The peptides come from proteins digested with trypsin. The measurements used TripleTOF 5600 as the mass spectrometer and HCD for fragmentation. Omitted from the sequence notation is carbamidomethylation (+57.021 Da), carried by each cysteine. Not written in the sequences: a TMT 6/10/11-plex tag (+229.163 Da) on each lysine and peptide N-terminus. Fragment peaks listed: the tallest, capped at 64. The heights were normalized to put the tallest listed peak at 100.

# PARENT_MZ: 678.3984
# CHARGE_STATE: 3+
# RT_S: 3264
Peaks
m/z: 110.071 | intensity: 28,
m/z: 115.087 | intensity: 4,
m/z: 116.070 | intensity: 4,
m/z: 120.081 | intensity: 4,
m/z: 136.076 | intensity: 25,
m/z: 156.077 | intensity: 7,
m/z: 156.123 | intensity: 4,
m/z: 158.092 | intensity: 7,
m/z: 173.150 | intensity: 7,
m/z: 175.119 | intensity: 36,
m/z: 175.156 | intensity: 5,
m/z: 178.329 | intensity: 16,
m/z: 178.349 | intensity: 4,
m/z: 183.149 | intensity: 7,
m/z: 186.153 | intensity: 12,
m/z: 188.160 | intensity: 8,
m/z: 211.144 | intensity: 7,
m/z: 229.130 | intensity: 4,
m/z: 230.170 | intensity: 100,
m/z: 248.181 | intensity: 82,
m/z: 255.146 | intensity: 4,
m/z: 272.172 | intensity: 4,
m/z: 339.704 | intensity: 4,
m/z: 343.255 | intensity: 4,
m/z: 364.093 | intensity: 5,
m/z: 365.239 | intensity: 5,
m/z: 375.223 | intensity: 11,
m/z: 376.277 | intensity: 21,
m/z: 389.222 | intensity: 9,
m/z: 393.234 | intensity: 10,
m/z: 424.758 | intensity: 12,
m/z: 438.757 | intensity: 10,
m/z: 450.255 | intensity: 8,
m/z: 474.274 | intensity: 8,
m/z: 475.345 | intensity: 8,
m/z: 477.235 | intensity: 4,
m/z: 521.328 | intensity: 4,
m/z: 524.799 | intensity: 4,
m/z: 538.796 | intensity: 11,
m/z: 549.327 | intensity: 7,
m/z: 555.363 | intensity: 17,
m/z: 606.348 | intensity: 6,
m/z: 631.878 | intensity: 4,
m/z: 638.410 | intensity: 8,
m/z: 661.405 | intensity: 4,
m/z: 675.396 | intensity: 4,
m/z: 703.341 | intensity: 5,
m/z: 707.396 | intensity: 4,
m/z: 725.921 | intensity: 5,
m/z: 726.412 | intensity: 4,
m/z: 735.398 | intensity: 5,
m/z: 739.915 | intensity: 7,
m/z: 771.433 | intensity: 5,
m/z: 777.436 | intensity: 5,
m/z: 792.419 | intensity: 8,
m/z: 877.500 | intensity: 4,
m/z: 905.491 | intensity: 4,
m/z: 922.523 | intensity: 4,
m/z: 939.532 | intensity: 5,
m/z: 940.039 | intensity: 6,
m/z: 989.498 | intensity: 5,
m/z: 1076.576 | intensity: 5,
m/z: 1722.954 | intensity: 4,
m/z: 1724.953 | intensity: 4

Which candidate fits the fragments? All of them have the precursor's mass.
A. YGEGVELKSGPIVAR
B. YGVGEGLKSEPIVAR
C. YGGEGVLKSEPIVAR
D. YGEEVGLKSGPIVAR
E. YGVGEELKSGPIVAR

B, which is YGVGEGLKSEPIVAR. The matched b and y ions number 6 for A, 13 for B, 10 for C, 5 for D and 8 for E.

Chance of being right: 99%
Annotated peaks: 175.119 y1 +R | 555.363 y5 | 771.433 y7 +SE | 393.234 b1 +Y | 450.255 b2 +G | 549.327 b3 +V | 606.348 b4 +G | 735.398 b5 +E | 792.419 b6 +G | 905.491 b7 +L | 631.878 b8++ +K | 675.396 b9++ +S | 739.915 b10++ +E | 158.092 y1-NH3 | 229.130 y2-NH3 | 365.239 a1 | 521.328 a3 | 707.396 a5 | 877.500 a7 | 136.076 imm Y | 230.170 intact tag